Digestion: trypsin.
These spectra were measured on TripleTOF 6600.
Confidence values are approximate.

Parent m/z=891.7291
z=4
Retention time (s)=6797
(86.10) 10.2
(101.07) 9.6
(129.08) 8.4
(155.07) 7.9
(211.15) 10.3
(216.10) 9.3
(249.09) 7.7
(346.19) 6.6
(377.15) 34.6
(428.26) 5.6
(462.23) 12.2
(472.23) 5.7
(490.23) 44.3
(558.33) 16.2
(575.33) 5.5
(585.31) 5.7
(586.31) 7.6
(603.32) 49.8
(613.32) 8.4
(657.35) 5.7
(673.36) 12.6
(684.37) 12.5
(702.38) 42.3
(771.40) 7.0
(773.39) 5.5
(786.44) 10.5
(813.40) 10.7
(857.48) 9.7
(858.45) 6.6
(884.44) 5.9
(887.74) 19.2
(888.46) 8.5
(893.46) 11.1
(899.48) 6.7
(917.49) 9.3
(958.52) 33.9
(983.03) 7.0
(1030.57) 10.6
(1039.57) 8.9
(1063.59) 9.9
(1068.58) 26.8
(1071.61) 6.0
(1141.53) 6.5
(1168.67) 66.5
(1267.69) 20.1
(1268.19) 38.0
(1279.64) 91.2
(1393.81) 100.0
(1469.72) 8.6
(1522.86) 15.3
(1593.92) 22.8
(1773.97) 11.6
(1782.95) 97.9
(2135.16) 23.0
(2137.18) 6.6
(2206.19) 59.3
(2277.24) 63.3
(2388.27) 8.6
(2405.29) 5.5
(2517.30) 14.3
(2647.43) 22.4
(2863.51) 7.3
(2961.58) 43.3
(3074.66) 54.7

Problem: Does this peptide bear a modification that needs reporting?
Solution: Reportable modification: yes; oxidation on M1.

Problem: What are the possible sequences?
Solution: M(+15.99)TQIIVSQLEQAAGLFSHAEPKPLTAIDVLGGGR
Reliability: 99%

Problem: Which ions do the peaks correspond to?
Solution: {"346.19": "y4", "558.33": "y6", "673.36": "y7", "786.44": "y8", "857.48": "y9", "958.52": "y10", "1071.61": "y11", "1168.67": "y12", "1393.81": "y14", "1522.86": "y15", "1593.92": "y16", "983.03": "y19++", "1039.57": "y20++", "2135.16": "y21", "2206.19": "y22", "2277.24": "y23", "2405.29": "y24", "1267.69": "y25++", "2647.43": "y26", "2961.58": "y29", "3074.66": "y30", "249.09": "b2", "377.15": "b3", "490.23": "b4", "603.32": "b5", "702.38": "b6", "917.49": "b8", "1030.57": "b9", "2388.27": "y24-NH3", "2517.30": "y25-NH3", "472.23": "b4-H2O", "585.31": "b5-H2O", "684.37": "b6-H2O", "771.40": "b7-H2O", "899.48": "b8-H2O", "1469.72": "b14-NH3", "211.15": "PL internal", "86.10": "Imm-L/I", "101.07": "Imm-Q", "1268.19": "y25++ iso1"}

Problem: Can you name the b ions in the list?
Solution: b2, b3, b4, b5, b6, b8 and b9.

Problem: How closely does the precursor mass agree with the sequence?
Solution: With a calculated m/z of 891.7277, the error comes to +1.6 ppm.